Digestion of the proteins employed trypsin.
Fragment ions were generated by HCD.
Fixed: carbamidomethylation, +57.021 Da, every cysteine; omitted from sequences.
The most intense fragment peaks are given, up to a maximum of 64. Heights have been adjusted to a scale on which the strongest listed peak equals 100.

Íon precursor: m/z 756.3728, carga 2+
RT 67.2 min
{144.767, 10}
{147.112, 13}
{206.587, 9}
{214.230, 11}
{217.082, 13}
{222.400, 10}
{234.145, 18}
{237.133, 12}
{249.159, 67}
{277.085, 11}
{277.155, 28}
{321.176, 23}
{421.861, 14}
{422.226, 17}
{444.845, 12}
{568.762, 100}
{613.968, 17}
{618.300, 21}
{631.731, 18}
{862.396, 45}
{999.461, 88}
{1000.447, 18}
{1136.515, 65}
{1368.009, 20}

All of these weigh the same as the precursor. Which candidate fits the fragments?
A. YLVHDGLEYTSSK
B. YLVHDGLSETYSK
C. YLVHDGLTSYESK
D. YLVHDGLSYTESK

Best fit: A
Matched b and y ions: 9 for A, 7 for B, 7 for C and 7 for D.

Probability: 99%
Ions assigned:
m/z 147.112: y1
m/z 234.145: y2
m/z 321.176: y3
m/z 422.226: y4
m/z 999.461: y9
m/z 1136.515: y10
m/z 568.762: y10++
m/z 618.300: y11++
m/z 277.155: b2
m/z 249.159: a2
m/z 237.133: VH internal